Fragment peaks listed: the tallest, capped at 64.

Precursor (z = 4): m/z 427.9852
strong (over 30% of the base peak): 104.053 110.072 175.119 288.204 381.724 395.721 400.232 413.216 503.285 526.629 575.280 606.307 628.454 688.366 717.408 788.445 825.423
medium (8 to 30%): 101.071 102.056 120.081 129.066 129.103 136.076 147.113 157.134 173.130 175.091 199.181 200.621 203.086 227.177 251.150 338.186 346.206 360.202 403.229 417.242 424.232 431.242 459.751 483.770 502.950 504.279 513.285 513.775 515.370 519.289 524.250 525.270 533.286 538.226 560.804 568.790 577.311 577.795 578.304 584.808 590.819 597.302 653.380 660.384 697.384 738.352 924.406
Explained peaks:
y(1) +R	175.119
y(3) +PQ	400.232
y(3)(2+)	200.621
y(5) +FL	660.384
y(6) +G	717.408
y(7) +A	788.445
y(9)(2+) +TH	513.775
y(11)(2+) +PG	590.819
y(13)(2+) +GR	697.384
y(14)(3+) +L	502.950
y(15)(3+) +A	526.629
b(2) +MA	203.086
b(11)(2+)	525.270
y(10)-H2O(2+)	533.286
y(13)-H2O(2+)	688.366
a(2)	175.091
immonium Q	101.071
immonium M	104.053
immonium H	110.072
immonium F	120.081
y(14)(3+) M+1	503.285
Proposed peptide: MALGRPGTHAGFLPQR
Certainty: near certain, 99%
Lower-ranked matches: none found
Calculated monoisotopic mass: 1707.8991 Da
Error: +7.3 ppm
Share of listed intensity explained: 43%
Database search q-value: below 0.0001
From protein: Peptidase, U32 family (DVU_3314, Q725W1)
Location: 278-293
Protein's organism: Nitratidesulfovibrio vulgaris
Neutral mass: 1707.912 Da

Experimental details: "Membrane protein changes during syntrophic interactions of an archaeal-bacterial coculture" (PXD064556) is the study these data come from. The study covers Nitratidesulfovibrio vulgaris str. Hildenborough and Methanococcus maripaludis S2. Conditions of this sample: material: whole cells; medium: CCMA medium, anaerobic, 37 °C; time: stationary phase. Proteins were cut into peptides with trypsin. How were the spectra acquired? On Orbitrap Exploris 480, using HCD.